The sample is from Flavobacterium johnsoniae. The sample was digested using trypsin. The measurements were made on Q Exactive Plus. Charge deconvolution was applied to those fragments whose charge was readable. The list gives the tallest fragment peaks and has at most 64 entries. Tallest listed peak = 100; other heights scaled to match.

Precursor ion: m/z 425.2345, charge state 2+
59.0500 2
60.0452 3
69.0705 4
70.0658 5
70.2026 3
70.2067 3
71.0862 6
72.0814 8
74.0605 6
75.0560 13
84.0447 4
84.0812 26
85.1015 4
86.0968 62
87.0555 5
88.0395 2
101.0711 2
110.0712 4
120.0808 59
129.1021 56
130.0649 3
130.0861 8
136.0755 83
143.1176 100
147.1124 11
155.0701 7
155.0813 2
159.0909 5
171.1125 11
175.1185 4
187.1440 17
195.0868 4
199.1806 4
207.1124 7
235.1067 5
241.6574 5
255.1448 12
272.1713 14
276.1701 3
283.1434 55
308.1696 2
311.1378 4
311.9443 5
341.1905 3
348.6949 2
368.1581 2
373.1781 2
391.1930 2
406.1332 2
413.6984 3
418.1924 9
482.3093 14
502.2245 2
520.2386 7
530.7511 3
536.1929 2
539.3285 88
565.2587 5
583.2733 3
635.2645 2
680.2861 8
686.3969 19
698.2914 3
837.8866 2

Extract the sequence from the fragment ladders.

Precursor neutral mass is 848.454 Da (m/z 425.2345, charge state 2+).

y ladder, starting at 19.018 for water plus a proton, read from the C-terminus:
y1 175.1185: +156.1007 = R
y2 272.1713: +97.0528 = P
y4 482.3093: +210.1380 = a gap that may be L/I + P (this step gives no order)
y5 539.3285: +57.0192 = G
y6 686.3969: +147.0684 = F
Whole peptide (MH+) minus the last y ion: 163.06 = Y

Stepping through the b ions from the N-terminus, beginning from a proton (1.007):
b2 311.1378: +310.1305 = a gap that may be F + Y (this step gives no order)
b3 368.1581: +57.0203 = G

Sequence with mass gaps: YFG{210.1380}PR.

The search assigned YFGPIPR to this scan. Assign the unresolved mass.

210.1380: PI, 210.137 by calculation
The peptide's calculated mass is 848.454 Da.

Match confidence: fairly high, 95%
Assigned peaks: 70.07 (imm(P)), 86.10 (imm(L/I)), 120.08 (imm(F)), 136.08 (imm(Y)), 155.08 (internal-GP), 175.12 (y1), 241.66 (y4++), 255.14 (y2-NH3), 272.17 (y2), 283.14 (a2), 311.14 (b2), 368.16 (b3), 482.31 (y4), 539.33 (y5), 686.40 (y6)